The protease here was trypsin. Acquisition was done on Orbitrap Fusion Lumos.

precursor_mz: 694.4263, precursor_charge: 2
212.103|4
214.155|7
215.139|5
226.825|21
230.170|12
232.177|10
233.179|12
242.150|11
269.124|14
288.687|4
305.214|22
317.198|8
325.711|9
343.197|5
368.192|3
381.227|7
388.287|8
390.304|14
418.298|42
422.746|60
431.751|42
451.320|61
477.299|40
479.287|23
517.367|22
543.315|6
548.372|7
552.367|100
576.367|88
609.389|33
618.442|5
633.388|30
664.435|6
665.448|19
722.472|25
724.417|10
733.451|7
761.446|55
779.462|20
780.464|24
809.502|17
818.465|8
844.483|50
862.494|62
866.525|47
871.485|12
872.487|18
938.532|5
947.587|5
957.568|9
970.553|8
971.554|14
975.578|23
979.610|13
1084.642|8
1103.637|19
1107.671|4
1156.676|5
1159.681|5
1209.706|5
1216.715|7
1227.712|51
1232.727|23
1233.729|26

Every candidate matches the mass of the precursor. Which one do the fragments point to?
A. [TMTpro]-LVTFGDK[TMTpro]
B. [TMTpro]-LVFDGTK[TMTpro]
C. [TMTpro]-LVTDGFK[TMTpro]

Answer: B
Looking at matched b and y ions, we get 5 for A, 10 for B and 6 for C.

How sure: 0.99
Labelled peaks: y1 451.320, y2 552.367, y3 609.389, y4 724.417, y5 871.485, y6 970.553, b1 418.298, b2 517.367, b3 664.435, b4 779.462, b4-H2O 761.446, a1 390.304, whole tag 305.214